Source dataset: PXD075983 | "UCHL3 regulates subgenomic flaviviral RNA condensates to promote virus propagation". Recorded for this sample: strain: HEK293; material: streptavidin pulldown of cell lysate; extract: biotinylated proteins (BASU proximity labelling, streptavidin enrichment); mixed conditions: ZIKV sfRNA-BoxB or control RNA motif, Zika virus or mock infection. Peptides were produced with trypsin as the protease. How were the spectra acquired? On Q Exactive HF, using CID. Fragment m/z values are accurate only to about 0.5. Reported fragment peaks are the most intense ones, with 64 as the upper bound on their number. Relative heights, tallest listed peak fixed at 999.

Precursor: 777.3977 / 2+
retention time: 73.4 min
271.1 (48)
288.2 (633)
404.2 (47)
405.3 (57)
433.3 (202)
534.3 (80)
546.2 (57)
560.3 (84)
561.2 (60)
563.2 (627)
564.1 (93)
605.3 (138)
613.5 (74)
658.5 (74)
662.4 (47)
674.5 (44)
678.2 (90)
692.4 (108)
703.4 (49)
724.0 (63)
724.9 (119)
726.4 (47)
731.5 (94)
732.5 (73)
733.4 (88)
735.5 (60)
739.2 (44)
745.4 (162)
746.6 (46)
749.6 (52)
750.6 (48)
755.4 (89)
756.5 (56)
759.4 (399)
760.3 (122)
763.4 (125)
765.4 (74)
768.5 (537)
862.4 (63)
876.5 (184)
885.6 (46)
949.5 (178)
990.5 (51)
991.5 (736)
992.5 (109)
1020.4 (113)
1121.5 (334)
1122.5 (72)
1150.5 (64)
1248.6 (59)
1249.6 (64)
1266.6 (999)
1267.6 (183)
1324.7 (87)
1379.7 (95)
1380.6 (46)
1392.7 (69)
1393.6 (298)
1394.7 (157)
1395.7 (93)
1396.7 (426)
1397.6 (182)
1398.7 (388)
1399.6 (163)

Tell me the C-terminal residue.
That is arginine (R).

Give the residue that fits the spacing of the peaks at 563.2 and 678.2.
Gap of 115.0 observed, consistent with residue mass 115.0 for aspartate (D).

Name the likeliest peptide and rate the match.
#1 [+304.2071]-QTASALDC[+57.0215]DLR	99%

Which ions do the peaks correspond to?
- y2-NH3, 271.1
- y2, 288.2
- a1, 405.3
- b1, 433.3
- b2, 534.3
- y4-NH3, 546.2
- y4, 563.2
- y4 M+1, 564.1
- b3, 605.3
- b4-H2O, 674.5
- y5, 678.2
- b4, 692.4
- a5, 735.5
- b5-H2O, 745.4
- b5-H2O M+1, 746.6
- b5, 763.4
- p-H2O++, 768.5
- y7, 862.4
- b6, 876.5
- y8, 949.5
- b7, 991.5
- b7 M+1, 992.5
- y9, 1020.4
- y10, 1121.5
- y10 M+1, 1122.5
- b9-H2O, 1248.6
- b9-NH3, 1249.6
- b9, 1266.6
- b9 M+1, 1267.6
- b10, 1379.7
- b10 M+1, 1380.6

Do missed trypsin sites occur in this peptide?
Missed sites: 0.

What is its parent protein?
Coiled-coil domain-containing protein 102A (CCDC102A, Q96A19), residues 395 to 405.

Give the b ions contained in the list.
b1, b2, b3, b4, b5, b6, b7, b9 and b10.

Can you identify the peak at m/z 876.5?
The ion observed at m/z 876.5 is b6. It represents the first 6 residues (QTASAL), charge 1+.